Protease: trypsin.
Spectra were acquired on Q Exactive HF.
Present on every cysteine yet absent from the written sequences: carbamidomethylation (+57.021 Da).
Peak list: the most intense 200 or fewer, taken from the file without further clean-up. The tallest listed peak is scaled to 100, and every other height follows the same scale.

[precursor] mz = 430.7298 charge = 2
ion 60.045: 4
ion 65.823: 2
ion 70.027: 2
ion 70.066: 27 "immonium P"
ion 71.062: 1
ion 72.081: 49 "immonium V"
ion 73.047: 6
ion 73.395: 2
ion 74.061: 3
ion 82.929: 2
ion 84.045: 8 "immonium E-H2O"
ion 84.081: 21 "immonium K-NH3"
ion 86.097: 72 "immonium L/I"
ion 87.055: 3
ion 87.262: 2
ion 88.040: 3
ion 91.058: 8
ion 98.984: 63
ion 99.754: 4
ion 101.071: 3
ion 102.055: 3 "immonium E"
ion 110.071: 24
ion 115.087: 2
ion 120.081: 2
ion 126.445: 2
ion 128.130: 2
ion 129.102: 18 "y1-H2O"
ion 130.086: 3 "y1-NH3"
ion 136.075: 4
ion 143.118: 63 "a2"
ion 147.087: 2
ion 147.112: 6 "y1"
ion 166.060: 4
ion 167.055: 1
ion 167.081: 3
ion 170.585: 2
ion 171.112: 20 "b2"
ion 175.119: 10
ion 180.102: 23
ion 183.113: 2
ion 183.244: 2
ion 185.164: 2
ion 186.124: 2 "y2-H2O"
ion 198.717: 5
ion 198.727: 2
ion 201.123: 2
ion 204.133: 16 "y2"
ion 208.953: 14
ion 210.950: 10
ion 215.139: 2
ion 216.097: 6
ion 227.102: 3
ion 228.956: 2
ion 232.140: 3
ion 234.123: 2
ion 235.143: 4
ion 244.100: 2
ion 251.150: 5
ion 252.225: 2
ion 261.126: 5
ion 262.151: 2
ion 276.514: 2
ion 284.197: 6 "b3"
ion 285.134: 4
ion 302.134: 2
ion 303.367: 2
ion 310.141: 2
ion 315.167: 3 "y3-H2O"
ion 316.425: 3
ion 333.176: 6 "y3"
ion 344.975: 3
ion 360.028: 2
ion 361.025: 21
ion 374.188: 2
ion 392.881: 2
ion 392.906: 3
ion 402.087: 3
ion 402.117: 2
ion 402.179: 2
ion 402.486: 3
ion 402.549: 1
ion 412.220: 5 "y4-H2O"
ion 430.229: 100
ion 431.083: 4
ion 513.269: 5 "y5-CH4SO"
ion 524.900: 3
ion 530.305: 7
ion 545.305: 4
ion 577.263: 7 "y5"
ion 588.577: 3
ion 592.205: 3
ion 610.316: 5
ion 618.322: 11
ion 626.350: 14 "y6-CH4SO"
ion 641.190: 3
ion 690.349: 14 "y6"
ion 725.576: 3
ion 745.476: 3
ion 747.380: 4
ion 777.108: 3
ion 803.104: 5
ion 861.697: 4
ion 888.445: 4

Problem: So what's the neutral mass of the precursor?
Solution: Computed: 859.445 Da. Method: (m/z − 1.00728) × 2.

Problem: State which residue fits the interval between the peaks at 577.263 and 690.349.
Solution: The distance between the peaks is 113.086, which fits the residue mass of leucine or isoleucine (L/I), 113.084.

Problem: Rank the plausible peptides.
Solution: AVLM(+15.99)PEGK, 0.99

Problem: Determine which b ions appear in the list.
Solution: b2 and b3.